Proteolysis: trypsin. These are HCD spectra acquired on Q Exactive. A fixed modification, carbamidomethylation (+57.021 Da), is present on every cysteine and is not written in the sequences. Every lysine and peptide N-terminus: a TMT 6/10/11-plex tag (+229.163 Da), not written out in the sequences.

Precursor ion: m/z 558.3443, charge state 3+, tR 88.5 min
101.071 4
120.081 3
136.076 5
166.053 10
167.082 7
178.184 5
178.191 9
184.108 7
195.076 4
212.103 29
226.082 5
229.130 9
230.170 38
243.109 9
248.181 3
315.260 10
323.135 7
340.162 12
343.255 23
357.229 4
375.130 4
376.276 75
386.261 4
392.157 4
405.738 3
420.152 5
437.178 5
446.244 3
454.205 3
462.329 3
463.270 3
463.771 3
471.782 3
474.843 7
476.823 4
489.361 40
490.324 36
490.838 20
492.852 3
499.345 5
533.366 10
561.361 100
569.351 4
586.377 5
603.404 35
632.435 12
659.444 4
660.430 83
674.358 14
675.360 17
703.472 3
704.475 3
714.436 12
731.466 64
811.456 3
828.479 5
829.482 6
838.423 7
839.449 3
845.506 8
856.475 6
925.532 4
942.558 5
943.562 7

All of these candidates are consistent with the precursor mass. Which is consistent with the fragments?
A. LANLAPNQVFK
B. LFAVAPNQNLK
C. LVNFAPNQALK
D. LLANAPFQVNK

LFAVAPNQNLK (B). b and y ions that find a matching peak: 2 for A, 11 for B, 3 for C and 3 for D.

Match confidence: 99%
Marked peaks: b3 at 561.361; b4 at 660.430; y1 at 376.276; b5 at 731.466; y2 at 489.361; cleaved tag at 230.170; b2 at 490.324; y3 at 603.404; internal PN at 212.103; b1 at 343.255; internal PNQ at 340.162; y4-NH3 at 714.436; a4 at 632.435; a1 at 315.260; a3 at 533.366; internal NQ at 243.109; y5 at 845.506; internal PN-CO at 184.108; y5-NH3 isotope at 829.482; y5-NH3 at 828.479; y3-NH3 at 586.377; b7 at 942.558; b7-NH3 at 925.532; imm Q at 101.071; y6²⁺ at 471.782; a2 at 462.329; y6-NH3²⁺ isotope at 463.771; internal PNQN at 454.205; a5 at 703.472; imm F at 120.081; y6-NH3²⁺ at 463.270